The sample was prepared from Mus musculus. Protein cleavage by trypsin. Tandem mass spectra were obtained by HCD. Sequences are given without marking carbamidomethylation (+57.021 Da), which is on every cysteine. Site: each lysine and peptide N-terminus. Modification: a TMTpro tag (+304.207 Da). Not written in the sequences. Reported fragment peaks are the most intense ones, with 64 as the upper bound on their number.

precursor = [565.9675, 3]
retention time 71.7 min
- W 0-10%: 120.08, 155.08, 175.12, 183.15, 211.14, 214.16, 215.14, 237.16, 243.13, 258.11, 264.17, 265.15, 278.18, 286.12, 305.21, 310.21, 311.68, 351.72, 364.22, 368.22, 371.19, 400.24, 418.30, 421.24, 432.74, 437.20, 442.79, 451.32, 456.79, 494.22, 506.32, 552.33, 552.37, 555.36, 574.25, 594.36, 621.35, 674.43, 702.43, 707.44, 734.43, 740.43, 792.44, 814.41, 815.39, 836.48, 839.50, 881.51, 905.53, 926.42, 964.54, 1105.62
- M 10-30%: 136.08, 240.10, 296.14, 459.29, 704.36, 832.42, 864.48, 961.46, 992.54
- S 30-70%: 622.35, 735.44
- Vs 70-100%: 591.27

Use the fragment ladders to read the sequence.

Given a precursor m/z of 565.9675 and a charge of 3+, the neutral mass equals 1694.881 Da.

Reading from the C-terminal end, the y series starts at water plus a proton (19.018):
y1 175.12: +156.10 = R
y3 437.20: +262.08 = perhaps D + F, or D + M(+15.99), or M + M (order unknown)
y4 494.22: +57.02 = G
y5 591.27: +97.05 = P
y6 704.36: +113.09 = L/I
y7 832.42: +128.06 = Q
y8 961.46: +129.04 = E
Last y -> MH+ (whole peptide): 734.43 = an unread stretch

From a start of one proton (1.007), the b ions read from the N-terminal end:
b2 459.29: +458.28 = perhaps G + P, after taking off the terminal +304.21 (order unknown)
b3 622.35: +163.06 = Y
b4 735.44: +113.09 = L/I
b5 864.48: +129.04 = E
b6 992.54: +128.06 = Q
b7 1105.62: +113.08 = L/I

Putting the steps together: {458.28}YLEQLPG{262.08}R. This is not a full sequence. Each L may be isoleucine.

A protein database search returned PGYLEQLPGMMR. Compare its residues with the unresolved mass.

458.28: (tmtpro)-PG, 458.281 by calculation
262.08: MM, 262.081 by calculation
Total: 1694.881 Da calculated, 1694.881 Da from the precursor.

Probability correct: 0.99
Fragment annotation: y5 591.27 | b3 622.35 | b4 735.44 | b6 992.54 | b5 864.48 | b2 459.29 | y6 704.36 | y5^2+ 296.14 | y7 832.42 | immonium Y 136.08 | y8 961.46 | EQ-H2O internal 240.10 | a3 594.36 | y4 494.22 | LE internal 243.13 | y1 175.12 | y5-NH3 574.25 | y7-NH3 815.39 | PGM internal 286.12 | EQ internal 258.11 | LP internal 211.14 | PG internal 155.08 | LP-CO internal 183.15 | b7 1105.62 | a4 707.44 | whole tag 305.21 | a6 964.54 | LEQ internal 371.19 | LE-CO internal 215.14 | a5 836.48 | y3 437.20